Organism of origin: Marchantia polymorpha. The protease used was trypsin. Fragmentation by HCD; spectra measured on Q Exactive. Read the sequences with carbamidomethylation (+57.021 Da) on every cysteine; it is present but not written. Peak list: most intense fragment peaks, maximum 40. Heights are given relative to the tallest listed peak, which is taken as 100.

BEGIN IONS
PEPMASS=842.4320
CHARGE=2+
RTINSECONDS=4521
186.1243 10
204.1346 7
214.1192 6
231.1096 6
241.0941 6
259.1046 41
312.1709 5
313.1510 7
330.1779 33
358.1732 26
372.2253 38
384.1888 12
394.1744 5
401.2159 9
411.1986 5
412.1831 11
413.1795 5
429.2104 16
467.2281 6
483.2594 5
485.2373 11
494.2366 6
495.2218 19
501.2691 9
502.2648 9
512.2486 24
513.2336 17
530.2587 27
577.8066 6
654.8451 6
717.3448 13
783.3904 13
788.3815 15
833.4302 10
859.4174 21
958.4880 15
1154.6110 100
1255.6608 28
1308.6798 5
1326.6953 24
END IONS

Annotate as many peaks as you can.
204.1346: y2+; 372.2253: y4+; 501.2691: y5+; 717.3448: y7+; 788.3815: y8+; 859.4174: y9+; 958.4880: y10+; 1154.6110: y12+; 577.8066: y12++; 1255.6608: y13+; 1326.6953: y14+; 259.1046: b3+; 358.1732: b4+; 429.2104: b5+; 530.2587: b6+; 186.1243: y2-H2O+; 483.2594: y5-H2O+; 1308.6798: y14-H2O+; 654.8451: y14-H2O++; 241.0941: b3-H2O+; 411.1986: b5-H2O+; 412.1831: b5-NH3+; 512.2486: b6-H2O+; 513.2336: b6-NH3+; 231.1096: a3+; 330.1779: a4+; 401.2159: a5+; 502.2648: a6+; 833.4302: precursor-H2O++; 214.1192: internal NV

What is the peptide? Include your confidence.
{"GSNVATPVVAASEEPAGK": "high"}

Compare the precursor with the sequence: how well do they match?
Since the calculated m/z is 842.4310, the error works out to +1.1 ppm.

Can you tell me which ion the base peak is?
m/z 1154.6110, ion y12+, the last 12 residues (PVVAASEEPAGK), charge 1+.

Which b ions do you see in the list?
b3, b4, b5 and b6.

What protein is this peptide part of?
Srp40 C-terminal domain-containing protein (Mp_7g14560, A0AAF6BZL0), residues 640 to 657 (shared; other genes: 1).